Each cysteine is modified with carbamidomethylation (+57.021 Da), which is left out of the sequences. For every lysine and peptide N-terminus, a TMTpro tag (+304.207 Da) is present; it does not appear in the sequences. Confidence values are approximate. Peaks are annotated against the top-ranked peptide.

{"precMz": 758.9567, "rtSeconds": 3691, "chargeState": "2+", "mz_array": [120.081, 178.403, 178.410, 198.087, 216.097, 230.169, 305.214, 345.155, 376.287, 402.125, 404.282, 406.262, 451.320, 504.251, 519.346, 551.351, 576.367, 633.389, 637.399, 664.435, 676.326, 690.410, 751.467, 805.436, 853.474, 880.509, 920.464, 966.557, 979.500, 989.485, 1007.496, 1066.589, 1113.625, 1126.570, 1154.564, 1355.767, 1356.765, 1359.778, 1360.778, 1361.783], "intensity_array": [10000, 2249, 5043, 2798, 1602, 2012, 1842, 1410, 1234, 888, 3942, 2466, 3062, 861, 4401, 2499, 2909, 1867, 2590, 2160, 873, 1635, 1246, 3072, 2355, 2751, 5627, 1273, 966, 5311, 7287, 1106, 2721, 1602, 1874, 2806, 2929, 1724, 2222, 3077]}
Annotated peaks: y1 = 451.320, y2 = 637.399, y4 = 853.474, y5 = 966.557, y6 = 1113.625, b1 = 404.282, b2 = 551.351, b3 = 664.435, b4 = 751.467, b5 = 880.509, b6 = 1066.589, a1 = 376.287, F immonium = 120.081, tag ion = 305.214
Assignment: VFLSEWK
Conf.: 99%
Elemental formula: C61[13C]14H115N11[15N]4O17
Mass error: +2.8 ppm
Bonds covered: 6 of 6
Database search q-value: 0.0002
Source protein: Protein O-mannose kinase (POMK, Q9H5K3)
Residues: 95-101
Order not shown by the fragments: none

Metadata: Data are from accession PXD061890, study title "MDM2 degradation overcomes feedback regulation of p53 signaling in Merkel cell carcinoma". The specimen is from Homo sapiens. Protein digestion was performed with trypsin. Spectra from Orbitrap Fusion Lumos, fragmentation method HCD.